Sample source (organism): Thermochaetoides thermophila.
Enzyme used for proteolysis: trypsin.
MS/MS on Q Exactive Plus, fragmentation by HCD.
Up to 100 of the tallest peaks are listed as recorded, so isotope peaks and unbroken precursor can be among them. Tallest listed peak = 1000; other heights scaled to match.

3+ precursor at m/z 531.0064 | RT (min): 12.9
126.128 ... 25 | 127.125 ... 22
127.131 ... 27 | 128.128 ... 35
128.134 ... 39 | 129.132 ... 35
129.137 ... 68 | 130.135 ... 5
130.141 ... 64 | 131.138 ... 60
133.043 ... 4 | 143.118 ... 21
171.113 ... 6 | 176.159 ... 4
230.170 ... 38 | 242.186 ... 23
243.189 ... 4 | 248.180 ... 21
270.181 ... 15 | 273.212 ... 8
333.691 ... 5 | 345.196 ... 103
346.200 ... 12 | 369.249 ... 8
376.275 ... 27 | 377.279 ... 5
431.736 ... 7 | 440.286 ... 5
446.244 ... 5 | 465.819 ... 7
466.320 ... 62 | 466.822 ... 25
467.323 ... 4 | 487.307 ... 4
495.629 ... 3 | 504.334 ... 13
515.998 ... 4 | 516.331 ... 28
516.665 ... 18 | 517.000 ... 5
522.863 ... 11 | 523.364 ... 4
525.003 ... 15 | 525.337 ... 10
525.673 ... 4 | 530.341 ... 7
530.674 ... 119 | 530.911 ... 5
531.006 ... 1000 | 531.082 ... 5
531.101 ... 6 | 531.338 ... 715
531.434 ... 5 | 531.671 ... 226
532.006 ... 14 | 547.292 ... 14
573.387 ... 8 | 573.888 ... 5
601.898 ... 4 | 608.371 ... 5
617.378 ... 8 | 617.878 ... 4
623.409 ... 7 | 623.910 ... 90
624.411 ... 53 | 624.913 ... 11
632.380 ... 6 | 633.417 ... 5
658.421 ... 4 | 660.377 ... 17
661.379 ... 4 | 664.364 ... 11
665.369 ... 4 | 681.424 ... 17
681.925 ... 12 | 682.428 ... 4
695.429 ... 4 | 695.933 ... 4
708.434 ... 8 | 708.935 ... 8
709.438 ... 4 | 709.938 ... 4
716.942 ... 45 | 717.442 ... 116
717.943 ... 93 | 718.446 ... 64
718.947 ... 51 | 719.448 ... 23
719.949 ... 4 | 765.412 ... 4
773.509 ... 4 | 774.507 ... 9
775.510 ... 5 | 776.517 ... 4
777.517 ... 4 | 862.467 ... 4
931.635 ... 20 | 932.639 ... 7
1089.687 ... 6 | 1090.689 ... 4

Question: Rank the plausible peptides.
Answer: [TMT6plex]-N[Deamidated]TTIPTK[TMT6plex]K[TMT6plex] (prob. 0.99)

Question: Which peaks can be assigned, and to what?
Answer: 376.275 = y1+ +K[TMT6plex] | 931.635 = y4+ +PTK[TMT6plex] | 466.320 = y4++ | 522.863 = y5++ +I | 573.387 = y6++ +T | 623.910 = y7++ +T | 345.196 = b1+ +[TMT6plex]-N[Deamidated] | 446.244 = b2+ +T | 547.292 = b3+ +T | 660.377 = b4+ +I | 608.371 = b7++ +PTK[TMT6plex] | 632.380 = a4+ | 525.003 = prec-H2O+++ | 531.006 = prec+++ | 230.170 = whole tag | 126.128 = reporter | 127.125 = reporter | 127.131 = reporter | 128.128 = reporter | 128.134 = reporter | 129.132 = reporter | 129.137 = reporter | 130.135 = reporter | 130.141 = reporter | 131.138 = reporter | 346.200 = b1+ isotope | 377.279 = y1+ isotope | 466.822 = y4++ isotope | 467.323 = y4++ 2nd isotope | 523.364 = y5++ isotope | 525.337 = prec-H2O+++ isotope | 525.673 = prec-H2O+++ 2nd isotope | 531.338 = prec+++ isotope | 531.671 = prec+++ 2nd isotope | 532.006 = prec+++ 3rd isotope | 573.888 = y6++ isotope | 624.411 = y7++ isotope | 624.913 = y7++ 2nd isotope | 661.379 = b4+ isotope | 932.639 = y4+ isotope

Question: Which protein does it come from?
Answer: Iron-sulfur cluster biogenesis chaperone, mitochondrial (CTHT_0033740, G0S5V3, Chaetomium thermophilum), residues 449 to 456; it is shared, with other genes numbering 1.

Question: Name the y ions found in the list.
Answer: y1, y4, y5, y6 and y7.

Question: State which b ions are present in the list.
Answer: b1, b2, b3, b4 and b7.